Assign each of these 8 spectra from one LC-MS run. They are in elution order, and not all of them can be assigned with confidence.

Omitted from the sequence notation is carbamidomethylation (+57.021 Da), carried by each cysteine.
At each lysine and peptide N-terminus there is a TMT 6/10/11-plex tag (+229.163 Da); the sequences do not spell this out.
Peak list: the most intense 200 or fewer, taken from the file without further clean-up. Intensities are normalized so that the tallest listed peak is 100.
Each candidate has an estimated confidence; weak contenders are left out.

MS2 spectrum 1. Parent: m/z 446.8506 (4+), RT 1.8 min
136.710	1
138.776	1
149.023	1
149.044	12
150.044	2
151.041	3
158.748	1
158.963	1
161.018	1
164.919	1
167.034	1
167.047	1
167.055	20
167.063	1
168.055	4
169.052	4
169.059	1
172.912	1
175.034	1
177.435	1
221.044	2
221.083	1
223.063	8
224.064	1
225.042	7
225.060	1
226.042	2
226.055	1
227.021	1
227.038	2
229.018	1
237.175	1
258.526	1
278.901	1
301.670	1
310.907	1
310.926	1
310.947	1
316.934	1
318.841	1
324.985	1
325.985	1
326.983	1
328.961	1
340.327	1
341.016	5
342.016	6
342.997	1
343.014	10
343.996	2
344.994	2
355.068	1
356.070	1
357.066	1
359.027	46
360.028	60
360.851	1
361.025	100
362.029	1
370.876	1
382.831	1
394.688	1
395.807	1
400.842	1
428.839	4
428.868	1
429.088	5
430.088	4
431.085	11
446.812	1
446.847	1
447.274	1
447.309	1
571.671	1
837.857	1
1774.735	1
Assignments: nothing assigned
Possible identities: not identified

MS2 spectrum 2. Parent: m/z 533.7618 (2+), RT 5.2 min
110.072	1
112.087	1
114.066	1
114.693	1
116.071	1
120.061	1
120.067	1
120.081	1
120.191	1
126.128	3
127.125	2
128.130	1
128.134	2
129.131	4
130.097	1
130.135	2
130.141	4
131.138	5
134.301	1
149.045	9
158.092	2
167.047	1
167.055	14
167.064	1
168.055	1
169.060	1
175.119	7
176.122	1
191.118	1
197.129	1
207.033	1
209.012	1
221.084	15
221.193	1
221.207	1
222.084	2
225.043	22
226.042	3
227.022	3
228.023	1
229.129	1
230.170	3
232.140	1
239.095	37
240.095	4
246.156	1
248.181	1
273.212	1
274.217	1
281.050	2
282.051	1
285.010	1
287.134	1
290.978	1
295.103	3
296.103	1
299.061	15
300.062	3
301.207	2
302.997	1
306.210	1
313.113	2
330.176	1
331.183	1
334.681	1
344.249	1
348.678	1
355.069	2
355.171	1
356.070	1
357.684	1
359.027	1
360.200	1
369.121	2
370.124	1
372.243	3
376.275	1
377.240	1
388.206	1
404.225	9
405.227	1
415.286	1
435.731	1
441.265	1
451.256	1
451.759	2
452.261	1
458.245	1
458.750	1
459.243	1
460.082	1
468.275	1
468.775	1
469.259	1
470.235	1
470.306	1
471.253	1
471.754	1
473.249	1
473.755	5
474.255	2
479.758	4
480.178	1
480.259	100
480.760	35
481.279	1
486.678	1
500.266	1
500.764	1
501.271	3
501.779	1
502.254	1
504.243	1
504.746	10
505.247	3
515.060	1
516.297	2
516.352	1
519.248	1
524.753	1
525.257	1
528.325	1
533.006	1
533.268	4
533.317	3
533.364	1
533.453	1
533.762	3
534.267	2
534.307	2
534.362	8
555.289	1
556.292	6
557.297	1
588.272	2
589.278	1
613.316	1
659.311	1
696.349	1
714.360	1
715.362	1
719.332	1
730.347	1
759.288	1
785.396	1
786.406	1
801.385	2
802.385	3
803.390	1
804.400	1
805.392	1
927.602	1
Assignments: nothing assigned
Possible identities: unassigned

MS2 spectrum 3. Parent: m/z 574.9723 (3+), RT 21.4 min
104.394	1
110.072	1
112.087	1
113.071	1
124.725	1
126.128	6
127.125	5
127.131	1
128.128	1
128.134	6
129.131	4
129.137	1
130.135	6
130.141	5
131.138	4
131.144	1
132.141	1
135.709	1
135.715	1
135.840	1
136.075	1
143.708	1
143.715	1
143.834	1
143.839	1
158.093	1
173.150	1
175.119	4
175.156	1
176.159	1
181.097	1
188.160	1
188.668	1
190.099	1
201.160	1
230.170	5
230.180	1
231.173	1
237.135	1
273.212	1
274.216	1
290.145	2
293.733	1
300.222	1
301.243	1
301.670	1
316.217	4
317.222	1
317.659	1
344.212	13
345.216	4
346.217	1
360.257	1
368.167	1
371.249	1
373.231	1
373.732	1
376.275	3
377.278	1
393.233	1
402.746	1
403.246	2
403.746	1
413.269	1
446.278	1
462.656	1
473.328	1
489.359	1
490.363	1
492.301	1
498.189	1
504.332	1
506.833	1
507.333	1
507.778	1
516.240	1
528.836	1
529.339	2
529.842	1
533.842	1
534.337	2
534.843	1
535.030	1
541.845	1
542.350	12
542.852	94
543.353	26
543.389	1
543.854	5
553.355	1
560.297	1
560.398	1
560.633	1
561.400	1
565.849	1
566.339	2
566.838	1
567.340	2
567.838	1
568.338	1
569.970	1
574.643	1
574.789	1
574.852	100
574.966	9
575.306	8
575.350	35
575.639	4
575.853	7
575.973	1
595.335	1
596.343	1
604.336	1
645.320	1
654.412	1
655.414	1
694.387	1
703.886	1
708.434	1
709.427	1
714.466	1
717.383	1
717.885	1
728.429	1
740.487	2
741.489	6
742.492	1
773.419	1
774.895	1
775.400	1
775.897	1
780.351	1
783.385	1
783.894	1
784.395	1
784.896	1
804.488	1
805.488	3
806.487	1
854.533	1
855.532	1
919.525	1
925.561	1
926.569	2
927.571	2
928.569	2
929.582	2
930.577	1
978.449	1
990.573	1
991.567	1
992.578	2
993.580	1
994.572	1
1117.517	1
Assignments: 112.087 (R-NH3 immonium), 126.128 (reporter), 127.125 (reporter), 127.131 (reporter), 128.128 (reporter), 128.134 (reporter), 129.131 (reporter), 129.137 (reporter), 130.135 (reporter), 130.141 (reporter), 131.138 (reporter), 131.144 (reporter), 132.141 (reporter isotope), 136.075 (Y immonium), 158.093 (y1-NH3), 175.119 (y1), 230.170 (intact tag), 231.173 (intact tag isotope), 290.145 (y2), 373.231 (b4^2+), 373.732 (b4^2+ isotope), 393.233 (b1), 492.301 (b2), 516.240 (y4), 574.966 (precursor^3+), 575.306 (precursor^3+ isotope), 575.639 (precursor^3+ 2nd isotope), 575.973 (precursor^3+ 3rd isotope), 595.335 (b8-H2O^2+), 604.336 (b8^2+), 717.383 (b10^2+), 717.885 (b10^2+ isotope), 728.429 (b4-NH3), 774.895 (b11^2+), 775.400 (b11^2+ isotope), 775.897 (b11^2+ 2nd isotope), 780.351 (y6), 978.449 (y8), 1117.517 (y9-NH3)
Possible identities:
1) YVPRPTYTPEDR	65%
2) anything else	35%

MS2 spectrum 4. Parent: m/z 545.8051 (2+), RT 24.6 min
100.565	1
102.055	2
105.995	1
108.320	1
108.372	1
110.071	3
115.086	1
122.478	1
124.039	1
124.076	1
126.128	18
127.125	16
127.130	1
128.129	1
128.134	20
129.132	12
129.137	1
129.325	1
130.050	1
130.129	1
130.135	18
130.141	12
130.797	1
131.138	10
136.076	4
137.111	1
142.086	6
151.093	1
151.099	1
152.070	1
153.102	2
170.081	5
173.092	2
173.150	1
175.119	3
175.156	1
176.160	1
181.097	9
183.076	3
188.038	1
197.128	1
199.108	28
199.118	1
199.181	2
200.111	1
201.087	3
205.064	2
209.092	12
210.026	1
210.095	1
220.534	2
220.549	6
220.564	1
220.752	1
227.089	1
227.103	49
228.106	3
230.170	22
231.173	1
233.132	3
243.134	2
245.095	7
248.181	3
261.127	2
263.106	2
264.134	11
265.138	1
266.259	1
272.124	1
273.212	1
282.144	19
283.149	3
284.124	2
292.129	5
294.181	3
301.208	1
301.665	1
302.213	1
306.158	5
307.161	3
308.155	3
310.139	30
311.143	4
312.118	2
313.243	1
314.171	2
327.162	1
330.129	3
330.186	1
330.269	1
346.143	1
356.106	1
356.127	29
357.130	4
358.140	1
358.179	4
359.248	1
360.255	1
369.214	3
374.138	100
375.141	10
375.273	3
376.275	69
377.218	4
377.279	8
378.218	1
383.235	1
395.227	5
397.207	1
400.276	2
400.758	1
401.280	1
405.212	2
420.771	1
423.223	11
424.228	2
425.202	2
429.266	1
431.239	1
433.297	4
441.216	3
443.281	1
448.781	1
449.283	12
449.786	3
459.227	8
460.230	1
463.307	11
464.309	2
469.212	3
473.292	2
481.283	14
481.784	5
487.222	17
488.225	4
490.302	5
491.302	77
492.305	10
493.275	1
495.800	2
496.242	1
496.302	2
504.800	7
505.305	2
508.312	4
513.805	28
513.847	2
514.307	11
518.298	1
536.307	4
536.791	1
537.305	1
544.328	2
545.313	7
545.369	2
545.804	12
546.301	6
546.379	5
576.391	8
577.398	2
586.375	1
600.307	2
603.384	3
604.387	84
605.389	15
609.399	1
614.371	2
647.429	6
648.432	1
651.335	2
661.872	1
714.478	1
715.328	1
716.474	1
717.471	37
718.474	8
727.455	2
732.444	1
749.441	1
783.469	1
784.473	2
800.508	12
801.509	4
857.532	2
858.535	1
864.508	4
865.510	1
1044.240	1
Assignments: nothing assigned
Possible identities: unidentified

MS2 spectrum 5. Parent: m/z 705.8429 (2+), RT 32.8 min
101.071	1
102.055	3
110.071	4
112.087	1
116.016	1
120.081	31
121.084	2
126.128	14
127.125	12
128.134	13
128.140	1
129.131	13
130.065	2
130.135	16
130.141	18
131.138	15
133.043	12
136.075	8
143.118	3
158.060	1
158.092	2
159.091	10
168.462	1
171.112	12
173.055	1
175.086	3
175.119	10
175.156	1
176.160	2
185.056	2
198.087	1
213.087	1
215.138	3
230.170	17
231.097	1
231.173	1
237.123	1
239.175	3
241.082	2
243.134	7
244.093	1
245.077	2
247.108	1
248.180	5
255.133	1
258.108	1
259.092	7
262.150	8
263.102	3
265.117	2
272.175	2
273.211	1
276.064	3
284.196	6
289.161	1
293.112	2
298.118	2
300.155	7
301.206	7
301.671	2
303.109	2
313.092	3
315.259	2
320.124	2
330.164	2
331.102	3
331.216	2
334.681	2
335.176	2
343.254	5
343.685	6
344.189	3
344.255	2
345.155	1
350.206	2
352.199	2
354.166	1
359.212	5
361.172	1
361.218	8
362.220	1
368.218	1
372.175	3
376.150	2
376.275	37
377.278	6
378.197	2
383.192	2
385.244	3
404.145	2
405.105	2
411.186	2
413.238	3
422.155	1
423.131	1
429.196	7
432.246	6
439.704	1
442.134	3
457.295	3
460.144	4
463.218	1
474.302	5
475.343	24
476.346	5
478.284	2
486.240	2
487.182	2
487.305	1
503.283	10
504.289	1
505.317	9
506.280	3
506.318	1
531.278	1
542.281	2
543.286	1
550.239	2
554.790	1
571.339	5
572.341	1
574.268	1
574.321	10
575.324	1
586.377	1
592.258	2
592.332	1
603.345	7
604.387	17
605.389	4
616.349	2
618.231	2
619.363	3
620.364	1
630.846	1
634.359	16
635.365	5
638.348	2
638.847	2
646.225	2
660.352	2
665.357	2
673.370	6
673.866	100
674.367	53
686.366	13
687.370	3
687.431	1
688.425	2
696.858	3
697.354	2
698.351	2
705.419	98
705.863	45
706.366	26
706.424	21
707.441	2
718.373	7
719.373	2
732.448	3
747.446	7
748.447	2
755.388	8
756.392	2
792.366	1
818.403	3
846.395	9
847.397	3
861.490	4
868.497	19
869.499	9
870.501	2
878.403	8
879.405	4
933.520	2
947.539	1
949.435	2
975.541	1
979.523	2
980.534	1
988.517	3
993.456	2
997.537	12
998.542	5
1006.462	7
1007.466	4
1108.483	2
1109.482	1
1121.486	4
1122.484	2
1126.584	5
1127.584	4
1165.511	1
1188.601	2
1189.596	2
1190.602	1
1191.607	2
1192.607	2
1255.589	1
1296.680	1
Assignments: nothing assigned
Possible identities: not identified
Part of the spectrum fits: LNNDCFDGACDEIVSR, charge 3, m/z 705.32; its peaks: 175.119 (y1), 262.150 (y2), 361.218 (y3), 457.295 (b2), 474.302 (y4), 571.339 (b3), 603.345 (y5), 686.366 (b4), 718.373 (y6), 846.395 (b5), 878.403 (y7), 949.435 (y8), 1006.462 (y9), 1121.486 (y10), 1165.511 (b8)

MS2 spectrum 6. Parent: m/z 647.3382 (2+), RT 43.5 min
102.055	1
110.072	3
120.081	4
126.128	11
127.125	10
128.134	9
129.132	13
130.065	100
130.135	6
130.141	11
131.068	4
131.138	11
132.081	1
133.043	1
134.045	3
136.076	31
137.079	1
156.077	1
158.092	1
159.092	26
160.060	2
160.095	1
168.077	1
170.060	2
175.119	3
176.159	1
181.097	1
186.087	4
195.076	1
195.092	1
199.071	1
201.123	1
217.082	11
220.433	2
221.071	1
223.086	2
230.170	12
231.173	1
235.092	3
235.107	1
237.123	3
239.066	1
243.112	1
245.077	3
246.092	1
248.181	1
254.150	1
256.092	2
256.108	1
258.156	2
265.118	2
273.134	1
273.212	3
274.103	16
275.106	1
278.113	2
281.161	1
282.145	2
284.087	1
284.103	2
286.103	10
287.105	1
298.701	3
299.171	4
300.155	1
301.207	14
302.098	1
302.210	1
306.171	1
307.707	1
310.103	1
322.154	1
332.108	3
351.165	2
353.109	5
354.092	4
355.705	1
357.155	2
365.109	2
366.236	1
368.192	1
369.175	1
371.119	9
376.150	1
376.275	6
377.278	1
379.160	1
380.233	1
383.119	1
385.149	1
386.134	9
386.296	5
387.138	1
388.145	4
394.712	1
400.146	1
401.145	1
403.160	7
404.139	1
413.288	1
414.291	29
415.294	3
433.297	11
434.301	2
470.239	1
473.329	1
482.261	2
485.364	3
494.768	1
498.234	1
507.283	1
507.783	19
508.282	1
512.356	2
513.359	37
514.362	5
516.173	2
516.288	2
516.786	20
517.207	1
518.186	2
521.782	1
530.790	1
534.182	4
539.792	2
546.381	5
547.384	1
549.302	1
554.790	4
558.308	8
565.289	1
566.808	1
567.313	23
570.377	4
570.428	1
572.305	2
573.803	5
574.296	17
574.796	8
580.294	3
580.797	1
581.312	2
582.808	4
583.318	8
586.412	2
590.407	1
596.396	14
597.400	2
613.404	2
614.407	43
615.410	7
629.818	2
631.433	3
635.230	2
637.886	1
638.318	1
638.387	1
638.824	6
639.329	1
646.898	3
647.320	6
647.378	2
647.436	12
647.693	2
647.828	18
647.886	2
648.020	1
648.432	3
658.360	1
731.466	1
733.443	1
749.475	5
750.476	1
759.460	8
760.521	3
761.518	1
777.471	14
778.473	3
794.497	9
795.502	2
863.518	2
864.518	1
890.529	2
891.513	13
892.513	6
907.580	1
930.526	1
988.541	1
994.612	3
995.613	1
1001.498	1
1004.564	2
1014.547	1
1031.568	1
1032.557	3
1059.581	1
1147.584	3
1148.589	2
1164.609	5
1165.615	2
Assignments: nothing assigned
Possible identities: no confident match

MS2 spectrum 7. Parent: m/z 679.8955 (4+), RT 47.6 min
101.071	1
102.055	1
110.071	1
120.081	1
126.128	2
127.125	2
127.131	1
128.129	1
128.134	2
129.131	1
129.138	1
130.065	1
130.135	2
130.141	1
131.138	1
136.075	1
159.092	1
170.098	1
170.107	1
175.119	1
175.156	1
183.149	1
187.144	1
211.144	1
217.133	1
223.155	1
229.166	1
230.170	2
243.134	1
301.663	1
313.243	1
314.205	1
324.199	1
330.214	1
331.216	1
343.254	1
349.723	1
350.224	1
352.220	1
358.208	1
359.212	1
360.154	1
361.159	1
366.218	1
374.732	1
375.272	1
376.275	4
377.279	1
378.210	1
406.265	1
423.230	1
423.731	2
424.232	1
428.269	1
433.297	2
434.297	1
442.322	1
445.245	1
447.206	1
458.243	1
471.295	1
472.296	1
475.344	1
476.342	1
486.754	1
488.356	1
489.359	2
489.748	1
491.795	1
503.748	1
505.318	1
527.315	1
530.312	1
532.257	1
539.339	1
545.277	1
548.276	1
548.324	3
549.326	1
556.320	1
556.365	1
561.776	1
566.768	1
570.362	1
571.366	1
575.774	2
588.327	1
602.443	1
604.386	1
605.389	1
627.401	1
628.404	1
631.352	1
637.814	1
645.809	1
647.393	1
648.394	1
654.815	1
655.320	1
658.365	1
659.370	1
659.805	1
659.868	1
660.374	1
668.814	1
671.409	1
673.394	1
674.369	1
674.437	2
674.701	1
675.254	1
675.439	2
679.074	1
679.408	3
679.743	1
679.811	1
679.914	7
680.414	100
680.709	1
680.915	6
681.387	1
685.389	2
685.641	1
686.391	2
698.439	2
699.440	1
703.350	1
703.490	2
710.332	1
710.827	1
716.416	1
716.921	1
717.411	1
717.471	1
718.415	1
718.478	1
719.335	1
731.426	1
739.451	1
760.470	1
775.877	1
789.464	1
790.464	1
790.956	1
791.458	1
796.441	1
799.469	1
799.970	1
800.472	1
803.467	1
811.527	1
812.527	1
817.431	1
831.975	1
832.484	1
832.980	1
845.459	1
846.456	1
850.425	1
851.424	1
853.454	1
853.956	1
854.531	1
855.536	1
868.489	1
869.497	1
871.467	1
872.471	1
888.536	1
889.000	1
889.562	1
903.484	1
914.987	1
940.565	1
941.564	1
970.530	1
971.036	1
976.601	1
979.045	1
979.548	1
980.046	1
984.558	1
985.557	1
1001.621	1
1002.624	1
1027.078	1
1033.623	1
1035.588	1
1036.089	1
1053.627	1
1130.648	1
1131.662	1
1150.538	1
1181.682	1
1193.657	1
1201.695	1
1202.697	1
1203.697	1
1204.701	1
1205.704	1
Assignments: nothing assigned
Possible identities: unassigned
Part of the spectrum fits: AEDIPLLAQHIVEK, charge 3, m/z 678.74; its peaks: 376.275 (y1), 505.318 (y2), 545.277 (b3), 604.386 (y3), 658.365 (b4), 717.471 (y4), 854.531 (y5), 1053.627 (y7)

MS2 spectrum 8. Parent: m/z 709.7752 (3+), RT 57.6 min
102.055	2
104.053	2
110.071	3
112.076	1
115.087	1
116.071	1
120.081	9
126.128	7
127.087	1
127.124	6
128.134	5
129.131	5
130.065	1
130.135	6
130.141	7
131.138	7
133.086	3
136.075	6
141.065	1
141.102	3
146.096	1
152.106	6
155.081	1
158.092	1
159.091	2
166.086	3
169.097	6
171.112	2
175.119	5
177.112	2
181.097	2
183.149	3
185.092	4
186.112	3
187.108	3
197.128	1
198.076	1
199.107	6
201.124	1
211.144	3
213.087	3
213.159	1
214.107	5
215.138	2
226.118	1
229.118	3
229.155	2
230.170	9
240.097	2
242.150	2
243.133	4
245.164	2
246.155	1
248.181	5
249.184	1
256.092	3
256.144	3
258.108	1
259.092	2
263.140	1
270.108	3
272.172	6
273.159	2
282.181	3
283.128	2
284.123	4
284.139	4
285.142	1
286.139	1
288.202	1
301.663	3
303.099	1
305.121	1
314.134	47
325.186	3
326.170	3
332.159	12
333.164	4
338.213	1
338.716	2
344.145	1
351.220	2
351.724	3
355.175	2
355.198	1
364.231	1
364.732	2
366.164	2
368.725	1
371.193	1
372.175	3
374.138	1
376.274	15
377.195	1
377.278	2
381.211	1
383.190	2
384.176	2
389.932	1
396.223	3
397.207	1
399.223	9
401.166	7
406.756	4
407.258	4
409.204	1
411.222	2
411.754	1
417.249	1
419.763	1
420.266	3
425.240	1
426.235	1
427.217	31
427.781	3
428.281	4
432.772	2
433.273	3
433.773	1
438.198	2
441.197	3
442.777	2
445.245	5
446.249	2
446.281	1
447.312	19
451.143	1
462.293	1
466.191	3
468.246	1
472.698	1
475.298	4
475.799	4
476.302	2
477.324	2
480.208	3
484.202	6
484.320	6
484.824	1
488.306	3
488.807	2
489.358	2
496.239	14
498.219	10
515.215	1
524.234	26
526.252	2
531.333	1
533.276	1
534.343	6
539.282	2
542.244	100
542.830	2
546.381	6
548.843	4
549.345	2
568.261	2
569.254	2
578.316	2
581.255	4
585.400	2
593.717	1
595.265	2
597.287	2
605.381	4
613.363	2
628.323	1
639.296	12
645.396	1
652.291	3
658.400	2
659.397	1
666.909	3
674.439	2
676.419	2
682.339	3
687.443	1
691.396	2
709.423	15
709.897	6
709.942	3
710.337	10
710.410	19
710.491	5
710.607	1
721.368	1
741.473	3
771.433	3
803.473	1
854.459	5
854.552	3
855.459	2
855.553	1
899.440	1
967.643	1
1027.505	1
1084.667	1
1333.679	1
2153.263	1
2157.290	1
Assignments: 102.055 (E immonium), 126.128 (reporter), 127.124 (reporter), 128.134 (reporter), 129.131 (reporter), 130.135 (reporter), 130.141 (reporter), 131.138 (reporter), 230.170 (intact tag), 338.716 (y5^2+), 376.274 (y1), 377.278 (y1 isotope), 477.324 (y2), 531.333 (b3), 534.343 (y3), 605.381 (y4), 658.400 (y5-H2O), 676.419 (y5), 741.473 (b5), 854.552 (b6), 855.553 (b6 isotope), 967.643 (b7)
Possible identities:
1) TSIPIILEELLAAGTK	85%
2) anything else	15%
Mods: only the fixed ones; Calculated mass: 2126.2968 Da; Residues the ladder does not order: T1-I3, P4-I5, E8-L11

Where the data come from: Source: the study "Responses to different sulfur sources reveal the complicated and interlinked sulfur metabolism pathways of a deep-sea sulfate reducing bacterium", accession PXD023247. The sample analysed here came from Oceanidesulfovibrio marinus. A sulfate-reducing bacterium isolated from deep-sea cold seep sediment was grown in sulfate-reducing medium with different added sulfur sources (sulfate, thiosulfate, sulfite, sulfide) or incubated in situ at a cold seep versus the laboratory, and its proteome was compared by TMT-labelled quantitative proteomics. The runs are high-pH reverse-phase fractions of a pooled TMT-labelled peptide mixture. Sample conditions: run type: fraction series; strain: CS1; material: cells. The digestion used trypsin. Instrument: Q Exactive Plus (fragmentation by HCD).